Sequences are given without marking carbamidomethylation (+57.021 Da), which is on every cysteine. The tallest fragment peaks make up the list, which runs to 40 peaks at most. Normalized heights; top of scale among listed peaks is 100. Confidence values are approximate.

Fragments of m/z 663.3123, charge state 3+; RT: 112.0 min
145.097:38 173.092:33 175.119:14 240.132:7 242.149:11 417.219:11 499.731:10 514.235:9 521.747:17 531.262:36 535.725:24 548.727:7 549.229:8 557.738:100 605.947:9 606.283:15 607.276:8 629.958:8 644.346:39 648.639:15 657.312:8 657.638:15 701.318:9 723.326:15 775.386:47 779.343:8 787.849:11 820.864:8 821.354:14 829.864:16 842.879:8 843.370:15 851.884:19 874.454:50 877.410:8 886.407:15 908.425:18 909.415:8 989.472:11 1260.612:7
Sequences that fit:
* TAIQEFGTLDVMINNAGR, carrying a calcium ion in place of two protons (+37.947 Da) at an undetermined site (prob. 0.90)
Source protein: Glucose-1-dehydrogenase (BATR1942_20675, A0ABM5M4J9) | Location: 78-95 | Species: Bacillus atrophaeus | Precursor neutral mass: 1986.915 Da
Peaks accounted for:
y8	874.454
y7	775.386
y6	644.346
a2	145.097
y5	531.262
b2	173.092
y15²⁺	851.884
y16²⁺	908.425
y15-NH3²⁺	843.370
y16³⁺+i	606.283
precursor-NH3³⁺	657.638
y1	175.119
y14²⁺	787.849
y4	417.219
y9	989.472
internal IQ	242.149
y16³⁺	605.947
y5-NH3	514.235
y14-NH3²⁺	779.343
precursor-H2O³⁺	657.312
y15-H2O²⁺	842.879

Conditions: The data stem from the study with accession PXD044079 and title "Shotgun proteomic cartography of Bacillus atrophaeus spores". The material is from Bacillus atrophaeus ATCC 9372. Conditions of this sample: strain: ATCC 9372; material: spores; extract: SDS-PAGE single band, trypsin digest. The enzyme used for digestion was trypsin. Run on Q Exactive HF.